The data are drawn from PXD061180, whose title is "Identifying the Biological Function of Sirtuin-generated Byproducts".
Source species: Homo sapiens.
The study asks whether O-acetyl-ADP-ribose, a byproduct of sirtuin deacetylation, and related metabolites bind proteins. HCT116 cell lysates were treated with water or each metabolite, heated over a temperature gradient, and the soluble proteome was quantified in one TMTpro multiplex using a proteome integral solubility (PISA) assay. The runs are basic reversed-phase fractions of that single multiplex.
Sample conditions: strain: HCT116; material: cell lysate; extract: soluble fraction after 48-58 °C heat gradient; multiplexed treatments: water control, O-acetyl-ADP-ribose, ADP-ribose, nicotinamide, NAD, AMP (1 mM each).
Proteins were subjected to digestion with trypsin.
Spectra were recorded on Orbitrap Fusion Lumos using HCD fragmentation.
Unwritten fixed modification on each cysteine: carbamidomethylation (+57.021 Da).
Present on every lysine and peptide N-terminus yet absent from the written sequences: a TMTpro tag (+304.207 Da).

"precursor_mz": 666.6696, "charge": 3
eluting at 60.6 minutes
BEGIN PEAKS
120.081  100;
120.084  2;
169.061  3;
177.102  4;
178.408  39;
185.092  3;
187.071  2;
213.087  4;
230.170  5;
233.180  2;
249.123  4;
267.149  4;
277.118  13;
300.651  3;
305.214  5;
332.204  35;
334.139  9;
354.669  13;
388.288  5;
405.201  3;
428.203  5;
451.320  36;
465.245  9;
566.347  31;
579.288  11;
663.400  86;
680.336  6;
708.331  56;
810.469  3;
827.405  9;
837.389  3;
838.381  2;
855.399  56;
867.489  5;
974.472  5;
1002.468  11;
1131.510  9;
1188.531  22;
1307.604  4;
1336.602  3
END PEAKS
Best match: CNEFFEGFPDK
Certainty: almost certain
Modified residues: only the fixed ones | Monoisotopic mass: 1996.9850 Da | Bond coverage: 10 of 10 | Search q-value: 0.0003 | Species: Homo sapiens | Precursor neutral mass: 1996.987 Da | Peptide ends: one end was not made by the enzyme | Order taken from the database: none
Peak identities:
BEGIN PEAKS
120.081  100 F immonium;
120.084  2 unassigned;
169.061  3 int EG-H2O;
177.102  4 unassigned;
178.408  39 unassigned;
185.092  3 int PD-CO;
187.071  2 int EG;
213.087  4 int PD;
230.170  5 unassigned;
233.180  2 unassigned;
249.123  4 int EF-CO;
267.149  4 unassigned;
277.118  13 int EF;
300.651  3 unassigned;
305.214  5 cleaved tag;
332.204  35 y3 2+;
334.139  9 int FEG;
354.669  13 unassigned;
388.288  5 unassigned;
405.201  3 unassigned;
428.203  5 unassigned;
451.320  36 y1;
465.245  9 b1;
566.347  31 y2;
579.288  11 b2;
663.400  86 y3;
680.336  6 a3;
708.331  56 b3;
810.469  3 y4;
827.405  9 a4;
837.389  3 b4-H2O;
838.381  2 b4-NH3;
855.399  56 b4;
867.489  5 y5;
974.472  5 a5;
1002.468  11 b5;
1131.510  9 b6;
1188.531  22 b7;
1307.604  4 unassigned;
1336.602  3 unassigned
END PEAKS